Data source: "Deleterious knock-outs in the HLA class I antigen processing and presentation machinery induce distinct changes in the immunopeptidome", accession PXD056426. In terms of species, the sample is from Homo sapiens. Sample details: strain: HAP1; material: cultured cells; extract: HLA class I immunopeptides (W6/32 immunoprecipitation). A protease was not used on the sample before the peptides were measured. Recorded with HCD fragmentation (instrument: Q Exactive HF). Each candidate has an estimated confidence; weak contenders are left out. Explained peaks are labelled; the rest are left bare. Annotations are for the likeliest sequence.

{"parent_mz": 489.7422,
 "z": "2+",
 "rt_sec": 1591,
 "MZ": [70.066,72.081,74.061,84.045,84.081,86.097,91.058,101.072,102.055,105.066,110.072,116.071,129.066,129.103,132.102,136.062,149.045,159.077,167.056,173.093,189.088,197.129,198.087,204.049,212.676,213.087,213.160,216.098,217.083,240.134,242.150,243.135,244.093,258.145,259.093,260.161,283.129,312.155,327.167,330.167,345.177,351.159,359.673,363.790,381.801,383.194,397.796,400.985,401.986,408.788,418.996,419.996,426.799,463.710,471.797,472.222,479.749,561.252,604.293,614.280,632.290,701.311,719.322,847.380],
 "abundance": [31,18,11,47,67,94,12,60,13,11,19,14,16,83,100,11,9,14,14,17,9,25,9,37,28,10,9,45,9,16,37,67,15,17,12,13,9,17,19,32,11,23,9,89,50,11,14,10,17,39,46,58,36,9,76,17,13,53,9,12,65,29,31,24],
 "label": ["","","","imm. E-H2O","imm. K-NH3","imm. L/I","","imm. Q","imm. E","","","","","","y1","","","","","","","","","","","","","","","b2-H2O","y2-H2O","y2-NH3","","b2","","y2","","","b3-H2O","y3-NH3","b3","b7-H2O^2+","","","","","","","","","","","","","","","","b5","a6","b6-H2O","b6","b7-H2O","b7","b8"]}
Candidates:
#1 KESSEASQL [0.99]
Source protein: F-box only protein 34 (FBXO34, Q9NWN3) | Position in protein: 503-511 | Protein's organism: Homo sapiens | Precursor neutral mass: 977.470 Da